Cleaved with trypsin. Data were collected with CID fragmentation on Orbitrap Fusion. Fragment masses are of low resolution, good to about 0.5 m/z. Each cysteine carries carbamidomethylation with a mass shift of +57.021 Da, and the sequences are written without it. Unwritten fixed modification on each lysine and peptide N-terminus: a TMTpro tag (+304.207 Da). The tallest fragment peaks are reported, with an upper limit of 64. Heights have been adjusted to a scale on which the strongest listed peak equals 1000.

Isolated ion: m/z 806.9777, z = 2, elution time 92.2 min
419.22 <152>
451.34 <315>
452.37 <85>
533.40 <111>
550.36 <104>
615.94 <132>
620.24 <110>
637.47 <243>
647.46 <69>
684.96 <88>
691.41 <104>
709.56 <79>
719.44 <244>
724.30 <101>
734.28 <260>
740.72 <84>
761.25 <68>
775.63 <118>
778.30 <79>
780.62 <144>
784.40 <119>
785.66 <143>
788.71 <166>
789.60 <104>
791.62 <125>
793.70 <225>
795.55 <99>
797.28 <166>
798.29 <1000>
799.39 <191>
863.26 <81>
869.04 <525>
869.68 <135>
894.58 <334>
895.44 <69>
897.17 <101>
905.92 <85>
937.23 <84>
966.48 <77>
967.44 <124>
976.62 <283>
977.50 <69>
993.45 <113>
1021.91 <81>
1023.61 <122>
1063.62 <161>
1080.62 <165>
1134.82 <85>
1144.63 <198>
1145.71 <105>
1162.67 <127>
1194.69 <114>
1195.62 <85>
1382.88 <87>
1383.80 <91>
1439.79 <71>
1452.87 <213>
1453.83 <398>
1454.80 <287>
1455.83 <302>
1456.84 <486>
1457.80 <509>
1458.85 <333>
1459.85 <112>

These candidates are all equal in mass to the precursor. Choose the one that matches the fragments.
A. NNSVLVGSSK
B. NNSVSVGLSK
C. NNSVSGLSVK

Answer: C
Match counts for b and y ions: 10 for A, 11 for B and 15 for C.

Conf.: firm, 99%
Peak assignments: {"b1": 419.22, "y1": 451.34, "y1 iso1": 452.37, "b2 or y2-NH3": 533.40, "y2": 550.36, "b3": 620.24, "y3": 637.47, "a4": 691.41, "b4": 719.44, "precursor-H2O(2+)": 798.29, "y6": 894.58, "y6 iso1": 895.44, "b7 or y7-NH3": 976.62, "b8": 1063.62, "y8": 1080.62, "b9-H2O": 1144.63, "b9-H2O iso1": 1145.71, "b9": 1162.67, "y9": 1194.69, "y9 iso1": 1195.62}